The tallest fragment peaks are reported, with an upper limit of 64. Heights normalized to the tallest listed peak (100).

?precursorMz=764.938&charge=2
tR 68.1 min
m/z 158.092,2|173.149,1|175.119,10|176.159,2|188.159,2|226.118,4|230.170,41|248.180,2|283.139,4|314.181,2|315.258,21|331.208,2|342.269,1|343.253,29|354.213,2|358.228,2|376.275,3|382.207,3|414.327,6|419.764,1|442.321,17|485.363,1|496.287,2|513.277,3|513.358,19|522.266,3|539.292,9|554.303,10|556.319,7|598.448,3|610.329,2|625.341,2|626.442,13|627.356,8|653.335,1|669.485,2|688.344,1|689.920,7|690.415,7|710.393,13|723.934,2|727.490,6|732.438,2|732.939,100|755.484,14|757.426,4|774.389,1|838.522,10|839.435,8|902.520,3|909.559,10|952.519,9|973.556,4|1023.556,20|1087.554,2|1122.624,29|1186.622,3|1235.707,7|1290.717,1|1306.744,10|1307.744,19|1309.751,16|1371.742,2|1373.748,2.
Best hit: (+229.16)-IVALEM(+15.99)APQGVR (99%)
PTMs: a TMT 6/10/11-plex tag on the N-terminus and oxidation on M6
Molecular formula: C64[13C]4H118N17[15N]O19S
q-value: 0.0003
Precursor neutral mass: 1527.861 Da
Residues whose order the peaks leave open: P8-Q9, G10-V11
Annotation: 158.092: y1-17 | 175.119: y1 | 230.170: intact tag | 283.139: internal-PQG | 314.181: y6^2+ | 315.258: a1 | 331.208: y3 | 343.253: b1 | 382.207: internal-PQGV | 414.327: a2 | 442.321: b2 | 485.363: a3 | 513.358: b3 | 539.292: y5-17 | 556.319: y5 | 598.448: a4 | 610.329: y6-17 | 626.442: b4 | 627.356: y6 | 710.393: y7-64 | 727.490: a5 | 732.939: p-64^2+ | 755.484: b5 | 774.389: y7 | 838.522: b6-64 | 839.435: y8-64 | 902.520: b6 | 909.559: b7-64 | 952.519: y9-64 | 973.556: b7 | 1023.556: y10-64 | 1087.554: y10 | 1122.624: y11-64 | 1186.622: y11

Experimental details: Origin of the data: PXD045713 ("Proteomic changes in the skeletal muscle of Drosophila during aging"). The analysed material came from Drosophila melanogaster. Conditions of this sample: run type: fraction series; strain: w1118; material: thorax (skeletal muscle), male; mixed conditions: age 1 week and 8 weeks; fraction: 3. Peptides were generated by digestion with trypsin. Which instrument and fragmentation? Orbitrap Fusion and HCD.